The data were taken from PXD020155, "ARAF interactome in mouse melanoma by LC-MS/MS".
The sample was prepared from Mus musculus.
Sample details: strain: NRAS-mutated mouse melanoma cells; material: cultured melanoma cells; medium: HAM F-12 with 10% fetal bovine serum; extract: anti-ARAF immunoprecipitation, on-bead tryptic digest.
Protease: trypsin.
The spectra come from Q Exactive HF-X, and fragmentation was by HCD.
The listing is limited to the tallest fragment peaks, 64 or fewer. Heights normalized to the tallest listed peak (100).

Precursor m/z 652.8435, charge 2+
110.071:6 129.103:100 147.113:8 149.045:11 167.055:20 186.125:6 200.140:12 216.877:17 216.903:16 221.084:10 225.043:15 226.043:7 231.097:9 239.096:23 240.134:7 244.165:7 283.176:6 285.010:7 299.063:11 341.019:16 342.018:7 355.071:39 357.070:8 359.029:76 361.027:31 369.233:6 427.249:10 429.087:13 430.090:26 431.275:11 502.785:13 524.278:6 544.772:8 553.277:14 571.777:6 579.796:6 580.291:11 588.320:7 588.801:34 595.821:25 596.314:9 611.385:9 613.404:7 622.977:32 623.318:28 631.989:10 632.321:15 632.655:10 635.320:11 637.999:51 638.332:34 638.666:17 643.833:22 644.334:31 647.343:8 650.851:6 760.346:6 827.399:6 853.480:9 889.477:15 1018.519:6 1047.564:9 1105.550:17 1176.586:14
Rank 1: KASESELERQK 99%
PTMs: none
Molecular formula: C53H93N17O21
Calculated monoisotopic mass: 1303.6732 Da
Error: -0.6 ppm
Matched intensity: 29%
Bond coverage: 6 of 10
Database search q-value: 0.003
Observed mass: 1303.672 Da
Identified fragments: y1-H2O 129.103; y1 147.113; b2 200.140; y3 431.275; y9-NH3(2+) 544.772; y9(2+) 553.277; b10(2+) 579.796; y10-NH3(2+) 580.291; y10(2+) 588.801; p-H2O(2+) 643.833; p-NH3(2+) 644.334; y7 889.477; y8 1018.519; y9 1105.550; y10 1176.586